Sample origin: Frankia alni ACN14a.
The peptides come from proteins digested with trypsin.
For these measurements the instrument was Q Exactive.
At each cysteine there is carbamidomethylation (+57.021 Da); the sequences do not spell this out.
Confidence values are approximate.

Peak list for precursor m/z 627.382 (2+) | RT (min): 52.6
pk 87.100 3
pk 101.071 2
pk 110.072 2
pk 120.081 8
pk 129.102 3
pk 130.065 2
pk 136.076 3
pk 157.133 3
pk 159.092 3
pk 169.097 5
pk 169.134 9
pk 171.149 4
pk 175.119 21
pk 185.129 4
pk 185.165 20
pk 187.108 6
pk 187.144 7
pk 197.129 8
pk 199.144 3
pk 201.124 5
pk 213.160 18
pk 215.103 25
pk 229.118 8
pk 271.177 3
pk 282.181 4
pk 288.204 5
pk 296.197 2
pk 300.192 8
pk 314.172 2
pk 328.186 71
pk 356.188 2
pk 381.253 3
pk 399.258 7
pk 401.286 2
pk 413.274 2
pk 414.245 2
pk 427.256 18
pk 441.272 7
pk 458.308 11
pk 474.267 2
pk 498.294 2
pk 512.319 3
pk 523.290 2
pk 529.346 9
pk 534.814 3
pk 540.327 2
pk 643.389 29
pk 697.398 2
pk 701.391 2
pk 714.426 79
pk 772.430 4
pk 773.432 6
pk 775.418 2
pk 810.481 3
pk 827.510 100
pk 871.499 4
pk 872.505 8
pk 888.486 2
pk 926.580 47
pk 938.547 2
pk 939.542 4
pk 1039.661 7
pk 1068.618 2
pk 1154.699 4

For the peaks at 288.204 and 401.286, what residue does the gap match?
The separation is 113.082, consistent with leucine or isoleucine (L/I) at residue mass 113.084.

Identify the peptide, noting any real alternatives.
1. VDIVIANAGIIR (99%)

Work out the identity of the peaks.
827.510 (y8); 714.426 (y7); 328.186 (b3); 926.580 (y9); 643.389 (y6); 215.103 (b2); 175.119 (y1); 185.165 (internal IV-CO); 427.256 (b4); 213.160 (internal IV); 458.308 (y4); 529.346 (y5); 300.192 (a3); 229.118 (internal DI); 399.258 (a4); 1039.661 (y10); 441.272 (internal DIVI); 187.108 (a2); 288.204 (y2); 201.124 (internal DI-CO); 1154.699 (y11); 185.129 (internal IA); 512.319 (y5-NH3); 271.177 (y2-NH3); 157.133 (internal IA-CO); 810.481 (y8-NH3); 697.398 (y7-NH3); 401.286 (y3)

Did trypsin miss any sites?
Zero missed sites.

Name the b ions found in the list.
b2, b3 and b4.

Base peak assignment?
The peak at m/z 827.510 is y8: the last 8 residues (IANAGIIR), charge 1+.